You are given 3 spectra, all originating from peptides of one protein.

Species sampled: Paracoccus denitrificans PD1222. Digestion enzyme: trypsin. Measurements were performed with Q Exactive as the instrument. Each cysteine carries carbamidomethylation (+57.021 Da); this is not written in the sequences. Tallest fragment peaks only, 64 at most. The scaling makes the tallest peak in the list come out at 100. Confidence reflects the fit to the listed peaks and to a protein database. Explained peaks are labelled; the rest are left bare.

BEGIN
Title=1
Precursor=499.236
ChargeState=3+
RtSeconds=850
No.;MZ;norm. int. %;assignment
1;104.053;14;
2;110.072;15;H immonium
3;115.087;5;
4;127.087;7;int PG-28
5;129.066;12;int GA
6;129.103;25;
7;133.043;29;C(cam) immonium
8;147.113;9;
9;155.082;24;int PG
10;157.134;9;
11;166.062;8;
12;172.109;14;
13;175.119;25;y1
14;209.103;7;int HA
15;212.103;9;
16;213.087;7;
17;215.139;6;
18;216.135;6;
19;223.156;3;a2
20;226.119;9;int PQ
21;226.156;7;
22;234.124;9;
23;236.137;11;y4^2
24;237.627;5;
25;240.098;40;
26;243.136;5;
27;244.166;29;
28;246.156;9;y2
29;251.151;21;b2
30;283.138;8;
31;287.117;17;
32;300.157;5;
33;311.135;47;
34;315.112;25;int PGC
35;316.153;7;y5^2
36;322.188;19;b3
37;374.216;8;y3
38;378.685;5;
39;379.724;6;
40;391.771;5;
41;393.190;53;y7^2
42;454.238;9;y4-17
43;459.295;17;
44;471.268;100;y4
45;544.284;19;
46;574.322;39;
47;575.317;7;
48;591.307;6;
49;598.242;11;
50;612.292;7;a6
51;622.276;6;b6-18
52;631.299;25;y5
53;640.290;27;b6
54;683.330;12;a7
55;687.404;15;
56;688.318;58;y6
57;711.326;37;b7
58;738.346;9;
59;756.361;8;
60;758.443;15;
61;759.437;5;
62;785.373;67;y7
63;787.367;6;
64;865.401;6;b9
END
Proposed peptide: IHACTGAPGCPQAR, secure, 99%

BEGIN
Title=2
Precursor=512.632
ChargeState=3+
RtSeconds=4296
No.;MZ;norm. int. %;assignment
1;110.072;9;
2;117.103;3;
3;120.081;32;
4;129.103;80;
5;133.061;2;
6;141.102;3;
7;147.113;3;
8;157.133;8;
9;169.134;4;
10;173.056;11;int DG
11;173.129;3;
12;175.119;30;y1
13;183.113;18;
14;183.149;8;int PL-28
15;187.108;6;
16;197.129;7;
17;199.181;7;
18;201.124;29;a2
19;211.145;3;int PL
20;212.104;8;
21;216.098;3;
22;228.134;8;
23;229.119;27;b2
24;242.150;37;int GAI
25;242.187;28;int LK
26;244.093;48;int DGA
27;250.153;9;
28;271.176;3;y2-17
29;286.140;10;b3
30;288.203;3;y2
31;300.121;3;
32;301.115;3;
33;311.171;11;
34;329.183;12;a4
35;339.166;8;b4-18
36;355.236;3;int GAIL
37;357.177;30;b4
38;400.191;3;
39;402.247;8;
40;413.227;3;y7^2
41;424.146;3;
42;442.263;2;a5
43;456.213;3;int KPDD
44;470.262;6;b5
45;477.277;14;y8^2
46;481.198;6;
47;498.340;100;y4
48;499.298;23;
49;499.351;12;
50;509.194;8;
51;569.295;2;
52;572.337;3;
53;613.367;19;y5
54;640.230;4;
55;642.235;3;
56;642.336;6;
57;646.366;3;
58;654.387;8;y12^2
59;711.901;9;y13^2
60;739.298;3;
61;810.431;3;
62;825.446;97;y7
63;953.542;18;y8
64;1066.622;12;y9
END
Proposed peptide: IDGAILKPDDPLLR, secure, 99%

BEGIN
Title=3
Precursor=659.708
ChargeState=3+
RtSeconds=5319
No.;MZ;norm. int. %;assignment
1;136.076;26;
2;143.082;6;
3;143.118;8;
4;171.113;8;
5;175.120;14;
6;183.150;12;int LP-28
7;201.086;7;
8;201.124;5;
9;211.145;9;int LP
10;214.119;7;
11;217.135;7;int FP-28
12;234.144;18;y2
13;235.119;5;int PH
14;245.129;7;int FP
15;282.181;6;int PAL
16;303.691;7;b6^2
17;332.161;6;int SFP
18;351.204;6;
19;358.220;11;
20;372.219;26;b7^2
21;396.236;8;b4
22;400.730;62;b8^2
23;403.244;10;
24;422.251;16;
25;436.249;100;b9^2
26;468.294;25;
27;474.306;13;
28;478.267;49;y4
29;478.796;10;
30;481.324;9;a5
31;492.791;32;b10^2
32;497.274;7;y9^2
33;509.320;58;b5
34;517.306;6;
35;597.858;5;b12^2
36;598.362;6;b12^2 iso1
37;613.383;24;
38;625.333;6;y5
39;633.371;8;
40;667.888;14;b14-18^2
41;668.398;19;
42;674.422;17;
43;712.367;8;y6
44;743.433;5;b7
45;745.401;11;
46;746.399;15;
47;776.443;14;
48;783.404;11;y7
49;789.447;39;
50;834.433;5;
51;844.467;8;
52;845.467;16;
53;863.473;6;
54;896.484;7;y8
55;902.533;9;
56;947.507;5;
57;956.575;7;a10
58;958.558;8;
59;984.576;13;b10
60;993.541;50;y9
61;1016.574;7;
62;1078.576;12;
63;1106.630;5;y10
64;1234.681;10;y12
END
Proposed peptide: RAPALPHGALPLASFPFSK, secure, 99%
Probable co-eluting peptide: AAAEAMGSVDILVNNAGITR (3+, m/z 658.34): b2 143.08, y1 175.12, b3 214.12, y5 517.31, y7 745.40, y8 844.47

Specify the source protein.
Precorrin-3B synthase (Pden_2533, A1B526).

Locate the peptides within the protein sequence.
RAPALPHGALPLASFPFSK (206-224), IDGAILKPDDPLLR (289-302), IHACTGAPGCPQAR (303-316).

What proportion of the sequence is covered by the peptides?
Covered: 47 of 387 residues = 12%.